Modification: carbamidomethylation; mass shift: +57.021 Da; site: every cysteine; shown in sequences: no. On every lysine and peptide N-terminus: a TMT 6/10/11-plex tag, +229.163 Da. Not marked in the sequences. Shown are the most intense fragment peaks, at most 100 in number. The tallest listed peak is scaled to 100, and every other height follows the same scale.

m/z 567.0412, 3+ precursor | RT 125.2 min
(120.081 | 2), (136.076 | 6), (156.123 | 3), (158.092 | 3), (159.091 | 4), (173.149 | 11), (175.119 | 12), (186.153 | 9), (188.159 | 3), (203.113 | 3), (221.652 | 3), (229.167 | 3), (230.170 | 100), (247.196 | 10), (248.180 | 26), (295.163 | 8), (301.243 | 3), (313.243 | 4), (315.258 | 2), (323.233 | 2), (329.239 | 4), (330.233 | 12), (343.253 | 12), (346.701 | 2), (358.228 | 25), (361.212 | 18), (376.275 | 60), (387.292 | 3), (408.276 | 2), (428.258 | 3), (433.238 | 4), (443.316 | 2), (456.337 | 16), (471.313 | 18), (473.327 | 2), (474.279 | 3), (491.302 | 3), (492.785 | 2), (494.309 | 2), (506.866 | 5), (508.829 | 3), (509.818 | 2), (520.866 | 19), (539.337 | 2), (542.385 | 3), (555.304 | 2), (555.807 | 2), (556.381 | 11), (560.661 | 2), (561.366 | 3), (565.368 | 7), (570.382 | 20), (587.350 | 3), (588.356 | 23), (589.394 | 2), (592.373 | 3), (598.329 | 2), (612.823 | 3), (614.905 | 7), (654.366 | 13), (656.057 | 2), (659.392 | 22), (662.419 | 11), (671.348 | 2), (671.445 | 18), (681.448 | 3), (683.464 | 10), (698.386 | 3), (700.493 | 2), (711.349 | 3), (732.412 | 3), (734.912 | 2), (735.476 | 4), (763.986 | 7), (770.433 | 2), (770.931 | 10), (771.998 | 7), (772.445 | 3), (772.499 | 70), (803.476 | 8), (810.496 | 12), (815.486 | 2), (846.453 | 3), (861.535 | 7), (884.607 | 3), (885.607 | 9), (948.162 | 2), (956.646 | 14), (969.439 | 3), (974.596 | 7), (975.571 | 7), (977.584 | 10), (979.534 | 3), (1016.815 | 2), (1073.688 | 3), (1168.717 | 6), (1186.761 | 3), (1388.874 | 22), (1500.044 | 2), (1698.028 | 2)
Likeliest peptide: QLVLKAPDK
Confidence in the match: 99%
Modifications: only the fixed ones | Share of listed intensity explained: 44% | Backbone bonds with an ion: 8 of 8 | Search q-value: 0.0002 | Protein's organism: Homo sapiens | Precursor neutral mass: 1698.102 Da
Ion assignments:
m/z 230.17: cleaved tag
m/z 376.28: y1
m/z 358.23: b1
m/z 588.36: y3
m/z 659.39: y4
m/z 570.38: b3
m/z 520.87: b5²⁺
m/z 471.31: b2
m/z 671.45: y8²⁺
m/z 330.23: a1
m/z 556.38: b6²⁺
m/z 662.42: b8²⁺
m/z 683.46: b4
m/z 565.37: y6²⁺
m/z 614.91: y7²⁺
m/z 508.83: y5²⁺
m/z 542.39: a3
m/z 491.30: y2
m/z 474.28: y2-NH3
m/z 561.37: parent-NH3³⁺
m/z 443.32: a2

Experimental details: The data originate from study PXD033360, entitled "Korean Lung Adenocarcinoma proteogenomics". Source species: Homo sapiens. Sample conditions: material: lung tissue; clinical group: never-smoker lung adenocarcinoma without EGFR or ALK alteration; extract: tryptic peptides, high-pH reversed-phase fraction, global proteome; fraction: 24. Protease: trypsin. These are HCD spectra acquired on Q Exactive.